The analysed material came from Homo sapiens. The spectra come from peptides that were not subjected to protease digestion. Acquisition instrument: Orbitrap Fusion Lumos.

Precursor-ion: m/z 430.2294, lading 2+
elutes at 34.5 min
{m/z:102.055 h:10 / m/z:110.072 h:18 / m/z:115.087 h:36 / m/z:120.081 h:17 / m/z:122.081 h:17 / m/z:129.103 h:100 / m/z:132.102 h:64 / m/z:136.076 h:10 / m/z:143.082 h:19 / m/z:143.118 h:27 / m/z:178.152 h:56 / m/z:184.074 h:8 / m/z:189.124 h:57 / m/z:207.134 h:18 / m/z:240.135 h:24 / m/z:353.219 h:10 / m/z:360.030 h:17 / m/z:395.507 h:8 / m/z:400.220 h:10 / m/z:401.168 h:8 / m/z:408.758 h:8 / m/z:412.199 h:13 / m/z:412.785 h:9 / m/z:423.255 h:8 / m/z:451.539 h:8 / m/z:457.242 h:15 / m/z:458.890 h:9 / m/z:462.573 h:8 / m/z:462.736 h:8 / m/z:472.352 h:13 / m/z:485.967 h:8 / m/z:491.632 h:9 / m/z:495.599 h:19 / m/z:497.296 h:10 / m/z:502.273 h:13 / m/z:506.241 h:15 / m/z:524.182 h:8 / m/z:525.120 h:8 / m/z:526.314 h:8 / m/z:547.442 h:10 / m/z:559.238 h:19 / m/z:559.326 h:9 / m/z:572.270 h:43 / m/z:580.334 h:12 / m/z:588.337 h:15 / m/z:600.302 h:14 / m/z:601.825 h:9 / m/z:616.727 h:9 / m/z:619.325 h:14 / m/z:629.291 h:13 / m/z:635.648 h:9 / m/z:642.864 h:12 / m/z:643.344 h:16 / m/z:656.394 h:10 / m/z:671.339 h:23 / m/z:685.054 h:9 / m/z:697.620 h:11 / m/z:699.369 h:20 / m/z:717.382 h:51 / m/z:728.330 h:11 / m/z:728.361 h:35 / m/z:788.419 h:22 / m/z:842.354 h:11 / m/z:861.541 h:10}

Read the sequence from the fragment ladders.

The precursor ion at m/z 430.2294 carries charge 2+, so its neutral mass is 858.444 Da.

The y ions, taken from the C-terminus, build up from water plus a proton (19.018):
y1 132.102: +113.084 = L/I
y2 189.124: +57.022 = G
y? 588.337: +399.213 = an unassigned stretch
y? 717.382: +129.045 = E
y? 788.419: +71.037 = A
The whole peptide (MH+) lies 71.03 above the last y ion, matching A

b ions: N-terminus first, starting mass one proton (1.007):
b2 143.082: +142.075 = perhaps A + A
b4 400.220: +257.138 = a gap that fits E + K, or R + T (order open)
b5 457.242: +57.022 = G
b6 572.270: +115.028 = D
b7 671.339: +99.069 = V
b8 728.361: +57.022 = G
Delta (MH+ - H2O - last b): 113.08 = L/I

Given the precursor mass, the b ion at 400.220 and the y ion at 588.337 break bonds that are 128.10 apart: K

Matched to AAEKGDVGL, 858.445 Da calc. The ladders do not distinguish L from I.

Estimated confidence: 0.99
Assignments:
ion	m/z
y1	132.102
y2	189.124
y7	717.382
b6	572.270
a2	115.087
b8	728.361
b7	671.339
y8	788.419
y7-H2O	699.369
b2	143.082
a7	643.344
y6	588.337
b5	457.242
b4	400.220
immonium E	102.055